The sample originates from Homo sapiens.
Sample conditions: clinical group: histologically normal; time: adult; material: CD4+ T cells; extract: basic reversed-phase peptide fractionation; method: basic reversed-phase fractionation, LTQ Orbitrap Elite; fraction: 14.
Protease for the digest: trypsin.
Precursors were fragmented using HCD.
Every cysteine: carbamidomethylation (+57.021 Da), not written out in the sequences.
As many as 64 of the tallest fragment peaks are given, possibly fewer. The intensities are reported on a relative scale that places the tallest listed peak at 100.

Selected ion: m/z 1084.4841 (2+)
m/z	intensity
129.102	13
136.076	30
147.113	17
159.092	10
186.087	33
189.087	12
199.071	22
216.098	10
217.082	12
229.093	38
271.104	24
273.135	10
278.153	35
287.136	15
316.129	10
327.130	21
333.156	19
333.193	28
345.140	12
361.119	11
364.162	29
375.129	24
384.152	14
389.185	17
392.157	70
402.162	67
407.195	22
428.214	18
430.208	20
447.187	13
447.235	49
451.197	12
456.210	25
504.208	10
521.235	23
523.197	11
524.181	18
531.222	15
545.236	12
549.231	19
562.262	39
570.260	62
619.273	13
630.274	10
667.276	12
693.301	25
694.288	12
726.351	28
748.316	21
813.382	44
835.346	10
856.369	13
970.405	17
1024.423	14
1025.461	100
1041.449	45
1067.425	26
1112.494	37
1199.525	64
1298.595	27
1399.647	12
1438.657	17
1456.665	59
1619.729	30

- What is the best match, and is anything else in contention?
  DTQGFYGTVSSPDSGVYEMK
How sure: high
Also possible: n/a

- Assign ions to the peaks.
  147.113 y1, 278.153 y2, 407.195 y3, 570.260 y4, 726.351 y6, 813.382 y7, 1025.461 y9, 1112.494 y10, 1199.525 y11, 1298.595 y12, 1399.647 y13, 1456.665 y14, 1619.729 y15, 217.082 b2, 345.140 b3, 402.162 b4, 549.231 b5, 129.102 y1-18, 389.185 y3-18, 1438.657 y14-18, 199.071 b2-18, 327.130 b3-18, 384.152 b4-18, 531.222 b5-18, 694.288 b6-18, 189.087 a2, 521.235 a5, 186.087 internal QG, 287.136 internal TQG, 333.156 internal QGF, 456.210 internal PDSGV, 619.273 internal PDSGVY, 136.076 immonium Y

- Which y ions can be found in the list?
  y1, y2, y3, y4, y6, y7, y9, y10, y11, y12, y13, y14 and y15.

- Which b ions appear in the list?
  b2, b3, b4 and b5.

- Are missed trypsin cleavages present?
  None present.

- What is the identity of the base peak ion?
  The ion at m/z 1025.461 is y9, corresponding to the last 9 residues (PDSGVYEMK), charge 1+.